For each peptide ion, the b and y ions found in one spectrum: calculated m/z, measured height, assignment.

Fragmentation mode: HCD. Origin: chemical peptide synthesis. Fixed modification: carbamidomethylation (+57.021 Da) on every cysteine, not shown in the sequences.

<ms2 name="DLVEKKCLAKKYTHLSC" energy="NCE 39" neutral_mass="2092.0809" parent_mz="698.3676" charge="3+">
<mass_to_charge>179.048 229.118 266.081 328.187 357.213 379.165 457.229 516.224 617.271 754.889 780.334 818.937 857.969 873.450 883.458 908.429 1036.524 1107.562 1380.676</mass_to_charge>
<intensity>98 100 51 14 1 6 2 11 6 3 5 2 2 2 2 5 4 2 2</intensity>
<assignment>"y1" "b2" "y2" "b3" "b6 2+" "y3" "b4" "y4" "y5" "y12 2+" "y6" "y13 2+" "b14 2+" "b7" "y14 2+" "y7" "y8" "y9" "y11"</assignment>
</ms2>

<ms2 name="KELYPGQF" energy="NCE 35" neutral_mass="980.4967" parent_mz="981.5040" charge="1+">
<mass_to_charge>166.086 258.145 294.145 351.166 371.229 448.219 534.292 611.282 631.345 688.366 816.425</mass_to_charge>
<intensity>2 21 15 11 11 100 41 21 2 2 4</intensity>
<assignment>"y1" "b2" "y2" "y3" "b3" "y4" "b4" "y5" "b5" "b6" "b7"</assignment>
</ms2>

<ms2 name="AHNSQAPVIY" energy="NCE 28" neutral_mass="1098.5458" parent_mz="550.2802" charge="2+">
<mass_to_charge>182.081 209.103 295.165 305.141 323.146 353.667 403.201 410.178 459.743 491.286 538.237 562.324 609.274 706.327 805.395 918.479</mass_to_charge>
<intensity>27 2 26 3 2 34 11 2 4 6 9 1 48 3 100 23</intensity>
<assignment>"y1" "b2" "y2" "b6 2+" "b3" "b7 2+" "b8 2+" "b4" "b9 2+" "y4" "b5" "y5" "b6" "b7" "b8" "b9"</assignment>
</ms2>

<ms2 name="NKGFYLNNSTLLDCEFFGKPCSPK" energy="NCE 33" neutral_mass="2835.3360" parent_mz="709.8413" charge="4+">
<mass_to_charge>147.113 244.166 447.235 588.281 610.298 678.807 705.328 716.376 723.382 736.321 773.397 792.863 837.425 849.405 899.929 920.466 943.445 951.468 1067.534</mass_to_charge>
<intensity>54 42 23 100 40 20 18 23 35 29 56 58 36 44 27 42 30 19 26</intensity>
<assignment>"y1" "y2" "b4" "y5" "b5" "y11 2+" "y18 3+" "y6" "b6" "y12 2+" "y7" "y13 2+" "b7" "y14 2+" "y15 2+" "y8" "y16 2+" "b8" "y9"</assignment>
</ms2>

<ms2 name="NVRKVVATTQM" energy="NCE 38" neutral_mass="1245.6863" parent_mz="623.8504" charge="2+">
<mass_to_charge>150.058 214.119 278.117 370.220 485.296 498.315 597.383 696.452 767.489 868.536 969.584</mass_to_charge>
<intensity>100 16 31 19 21 25 37 69 77 51 23</intensity>
<assignment>"y1" "b2" "y2" "b3" "b9 2+" "b4" "b5" "b6" "b7" "b8" "b9"</assignment>
</ms2>